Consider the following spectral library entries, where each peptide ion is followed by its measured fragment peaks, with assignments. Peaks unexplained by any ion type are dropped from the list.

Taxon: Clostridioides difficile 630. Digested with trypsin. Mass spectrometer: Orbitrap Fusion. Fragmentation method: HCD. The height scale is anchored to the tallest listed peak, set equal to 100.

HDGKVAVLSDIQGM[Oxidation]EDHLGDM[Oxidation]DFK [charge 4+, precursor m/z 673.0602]
147.112 : 33.9 [y1]
171.112 : 20.3 [internal VA]
185.165 : 16.0 [internal VL-CO]
201.123 : 32.5 [internal LS]
213.159 : 11.8 [internal VL]
253.093 : 53.7 [b2]
260.137 : 32.3 [b5-H2O²⁺]
294.181 : 100.0 [y2]
298.141 : 16.8 [internal LSD-H2O]
304.661 : 14.0 [b6²⁺]
316.150 : 36.7 [internal LSD]
354.196 : 25.2 [b7²⁺]
409.208 : 12.0 [y3]
438.211 : 33.8 [b4]
492.244 : 18.2 [y4-CH4SO]
502.764 : 11.3 [b10-H2O²⁺]
511.766 : 49.8 [b10²⁺]
519.263 : 34.6 [b5-H2O]
537.279 : 26.5 [b5]
556.249 : 21.6 [y4]
608.319 : 44.5 [b6]
664.295 : 26.2 [y6-CH4SO]
681.785 : 18.5 [y12-CH4SO²⁺]
707.388 : 36.2 [b7]
713.785 : 28.1 [y12²⁺]
728.292 : 49.2 [y6]
769.303 : 29.7 [y13-NH3²⁺]
777.378 : 21.2 [y7-CH4SO]
820.473 : 11.8 [b8]
834.359 : 14.0 [y14²⁺]
841.383 : 28.6 [y7]
935.383 : 23.4 [y16²⁺]
978.431 : 16.4 [y8]
1022.532 : 17.7 [b10]
1093.461 : 16.5 [y9]
1362.564 : 21.7 [y12-CH4SO]
1426.579 : 16.2 [y12]
Assignment confidence: 99%

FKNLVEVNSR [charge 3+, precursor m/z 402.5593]
175.118 : 60.7 [y1]
245.125 : 19.7 [y2-NH3]
276.170 : 16.4 [b2]
359.167 : 37.2 [y3-NH3]
376.194 : 57.1 [y3]
475.264 : 49.8 [y4]
503.299 : 18.0 [b4]
586.295 : 29.0 [y5-H2O]
604.302 : 100.0 [y5]
Assignment confidence: 99%

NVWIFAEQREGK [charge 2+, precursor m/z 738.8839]
159.092 : 55.2 [W immonium]
186.124 : 74.8 [a2]
214.119 : 40.9 [b2]
272.175 : 31.7 [internal WI-CO]
300.170 : 8.8 [internal WI]
400.198 : 49.9 [b3]
513.286 : 5.6 [b4]
599.322 : 6.2 [y5-H2O]
617.336 : 19.4 [y5]
632.325 : 8.8 [y10²⁺]
746.377 : 15.3 [y6]
817.421 : 31.6 [y7]
947.468 : 9.4 [y8-NH3]
964.485 : 100.0 [y8]
1060.549 : 5.6 [y9-NH3]
1077.568 : 59.6 [y9]
1246.630 : 8.6 [y10-NH3]
1263.650 : 38.9 [y10]
Assignment confidence: 99%

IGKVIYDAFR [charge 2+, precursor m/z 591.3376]
175.119 : 16.5 [y1]
186.124 : 64.1 [internal GK]
213.159 : 12.6 [internal VI]
285.194 : 13.2 [internal GKV]
299.207 : 16.0 [b3]
393.228 : 44.4 [y3]
398.279 : 36.3 [b4]
508.256 : 11.9 [y4]
671.315 : 48.8 [y5]
784.400 : 100.0 [y6]
883.470 : 78.5 [y7]
1011.582 : 10.7 [y8]
1068.582 : 17.0 [y9]
Assignment confidence: 99%

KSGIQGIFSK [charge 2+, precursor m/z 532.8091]
147.112 : 57.9 [y1]
171.112 : 13.5 [internal GI]
199.108 : 17.3 [b2-NH3]
216.135 : 29.7 [b2]
234.145 : 85.3 [y2]
299.173 : 16.7 [internal GIQ]
381.213 : 83.9 [y3]
523.802 : 26.9 [parent-H2O²⁺]
551.320 : 19.1 [y5]
553.315 : 15.7 [b6-H2O]
571.317 : 30.8 [b6]
656.405 : 16.8 [a7]
661.369 : 18.8 [y6-H2O]
679.375 : 31.5 [y6]
684.405 : 33.1 [b7]
831.476 : 24.7 [b8]
849.483 : 41.7 [y8]
936.510 : 100.0 [y9]
Assignment confidence: 99%